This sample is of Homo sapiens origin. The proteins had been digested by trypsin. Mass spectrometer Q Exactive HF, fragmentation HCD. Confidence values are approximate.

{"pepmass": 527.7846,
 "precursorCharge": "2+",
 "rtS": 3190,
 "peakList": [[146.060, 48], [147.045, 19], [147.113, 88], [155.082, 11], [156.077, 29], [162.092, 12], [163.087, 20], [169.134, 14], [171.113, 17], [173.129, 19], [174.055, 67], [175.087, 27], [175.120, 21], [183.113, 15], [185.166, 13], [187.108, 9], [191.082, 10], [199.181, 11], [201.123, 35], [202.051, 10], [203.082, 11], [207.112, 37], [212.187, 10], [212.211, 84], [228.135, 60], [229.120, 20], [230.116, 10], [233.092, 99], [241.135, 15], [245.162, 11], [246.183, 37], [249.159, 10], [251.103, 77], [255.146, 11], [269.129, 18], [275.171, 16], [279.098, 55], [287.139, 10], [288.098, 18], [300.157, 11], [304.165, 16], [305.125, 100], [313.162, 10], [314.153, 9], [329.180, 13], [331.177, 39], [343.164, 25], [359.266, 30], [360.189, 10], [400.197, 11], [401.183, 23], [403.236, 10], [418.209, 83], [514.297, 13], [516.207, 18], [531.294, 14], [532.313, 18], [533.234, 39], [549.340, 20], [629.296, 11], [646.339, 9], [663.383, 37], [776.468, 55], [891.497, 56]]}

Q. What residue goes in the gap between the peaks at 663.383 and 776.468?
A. The distance between the peaks is 113.085, which fits the residue mass of leucine or isoleucine (L/I), 113.084.

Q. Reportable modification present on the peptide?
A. Yes, it is modified: oxidation to kynurenine on W5.

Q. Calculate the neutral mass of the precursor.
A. 1053.555 Da, obtained as 2 × (m/z − 1.00728).

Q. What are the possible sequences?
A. YDLNW(+3.99)LVK
Confidence: good, 90%
Alternatives: none

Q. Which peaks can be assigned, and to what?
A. [(147.113, "y1"), (246.183, "y2"), (251.103, "a2"), (275.171, "y4++"), (279.098, "b2"), (343.164, "int DLN"), (359.266, "y3"), (403.236, "int W(+3.99)LV"), (418.209, "int LNW(+3.99)"), (531.294, "int LNW(+3.99)L"), (532.313, "y4-NH3"), (533.234, "int DLNW(+3.99)"), (549.340, "y4"), (663.383, "y5"), (776.468, "y6"), (891.497, "y7")]

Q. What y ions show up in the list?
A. y1, y2, y3, y4, y5, y6 and y7.

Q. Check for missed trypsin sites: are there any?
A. There are none.

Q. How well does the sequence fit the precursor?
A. The calculated m/z equals 527.7820; accordingly, the error equals +4.9 ppm.

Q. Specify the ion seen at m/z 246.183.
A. At m/z 246.183: y2, corresponding to the last 2 residues (VK), charge 1+.